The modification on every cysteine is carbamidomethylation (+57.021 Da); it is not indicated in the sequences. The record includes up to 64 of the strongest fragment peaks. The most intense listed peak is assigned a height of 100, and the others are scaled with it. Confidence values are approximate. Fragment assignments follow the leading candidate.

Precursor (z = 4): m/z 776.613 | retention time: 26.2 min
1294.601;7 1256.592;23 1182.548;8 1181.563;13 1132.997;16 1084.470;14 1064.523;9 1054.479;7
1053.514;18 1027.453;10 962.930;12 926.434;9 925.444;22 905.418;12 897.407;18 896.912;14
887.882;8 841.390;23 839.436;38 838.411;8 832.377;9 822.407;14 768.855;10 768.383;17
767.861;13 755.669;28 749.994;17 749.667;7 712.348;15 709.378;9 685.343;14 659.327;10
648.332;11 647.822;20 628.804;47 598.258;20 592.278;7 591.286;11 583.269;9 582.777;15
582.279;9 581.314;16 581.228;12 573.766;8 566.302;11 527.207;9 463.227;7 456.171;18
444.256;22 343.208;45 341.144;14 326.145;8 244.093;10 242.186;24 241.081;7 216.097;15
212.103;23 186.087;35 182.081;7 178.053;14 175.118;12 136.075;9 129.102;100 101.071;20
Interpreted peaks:
- 101.071: imm Q
- 175.118: y1
- 186.087: internal-NA
- 212.103: internal-PN
- 216.097: internal-QS
- 242.186: b2
- 244.093: internal-NE
- 326.145: internal-PNN
- 341.144: internal-PNE
- 343.208: y3
- 444.256: y4
- 456.171: internal-PNED
- 463.227: y8^2+
- 581.314: y5
- 582.279: y10-H2O^2+
- 582.777: y10-NH3^2+
- 591.286: y10^2+
- 598.258: internal-PNNSNA
- 647.822: y11^2+
- 709.378: y6
- 712.348: y12^2+
- 755.669: y19^3+
- 767.861: y13-H2O^2+
- 822.407: b8-NH3
- 838.411: y7
- 839.436: b8
- 841.390: y14^2+
- 896.912: y15-NH3^2+
- 897.407: y15-NH3^2+ 13C
- 905.418: y15^2+
- 925.444: y8
- 962.930: y16^2+
- 1027.453: y17^2+
- 1053.514: y9
- 1084.470: y18^2+
- 1132.997: y19^2+
- 1181.563: y10
- 1294.601: b12
Likeliest peptide: LKPNNSNAPNEDQEEEIQQSEQHTPAR
How sure: confident
Next best: nothing close
Modified residues: none
Theoretical neutral mass: 3102.4239 Da
Intensity explained: 62%
Precursor neutral mass: 3102.423 Da

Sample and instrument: Taxonomy: Homo sapiens. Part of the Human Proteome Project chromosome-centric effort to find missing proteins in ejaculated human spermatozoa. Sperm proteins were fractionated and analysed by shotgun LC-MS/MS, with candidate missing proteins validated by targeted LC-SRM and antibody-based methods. The sample: material: ejaculated spermatozoa. Peptides were fragmented with HCD.